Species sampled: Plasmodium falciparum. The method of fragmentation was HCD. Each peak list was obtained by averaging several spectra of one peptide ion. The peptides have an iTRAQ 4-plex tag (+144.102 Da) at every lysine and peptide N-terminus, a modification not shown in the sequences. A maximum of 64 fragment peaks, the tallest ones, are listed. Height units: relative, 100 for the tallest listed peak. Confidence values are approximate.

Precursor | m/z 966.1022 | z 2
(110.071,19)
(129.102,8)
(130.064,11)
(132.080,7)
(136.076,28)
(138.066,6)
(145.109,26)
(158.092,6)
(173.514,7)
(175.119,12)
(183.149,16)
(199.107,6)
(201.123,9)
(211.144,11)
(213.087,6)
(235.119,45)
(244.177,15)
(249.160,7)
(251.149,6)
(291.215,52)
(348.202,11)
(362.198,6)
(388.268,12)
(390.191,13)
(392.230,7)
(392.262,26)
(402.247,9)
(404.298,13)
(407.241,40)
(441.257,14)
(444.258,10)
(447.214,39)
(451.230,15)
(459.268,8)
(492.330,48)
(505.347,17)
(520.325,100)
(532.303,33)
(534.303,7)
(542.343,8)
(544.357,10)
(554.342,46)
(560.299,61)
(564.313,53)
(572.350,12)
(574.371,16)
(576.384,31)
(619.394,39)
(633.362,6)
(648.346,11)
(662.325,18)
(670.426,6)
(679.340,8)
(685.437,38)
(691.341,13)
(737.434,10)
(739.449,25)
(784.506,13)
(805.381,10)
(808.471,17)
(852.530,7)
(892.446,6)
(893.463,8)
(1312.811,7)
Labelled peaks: y1 +K (291.215), y2 +T (392.262), y3 +L (505.347), y4 +A (576.384), y5 +Y (739.449), y6 +I (852.530), y10 (1312.811), b1 +V (244.177), b2 +Y (407.241), b3 +L (520.325), b4 +V (619.394), a3 (492.330), int PHI (348.202), int PHILI (574.371), int PHILIY (737.434), H immonium (110.071), Y immonium (136.076), tag ion (145.109)
Assignment: VYLVPHILIYALTK
How sure: very high
Other contenders: none found
Modified residues: only the fixed ones
Calculated mass: 1930.1899 Da
From protein: Serine-repeat antigen protein 6 (SERA6, Q9TY96)
Location: 196-209
Stretches of unproven order: P5-L8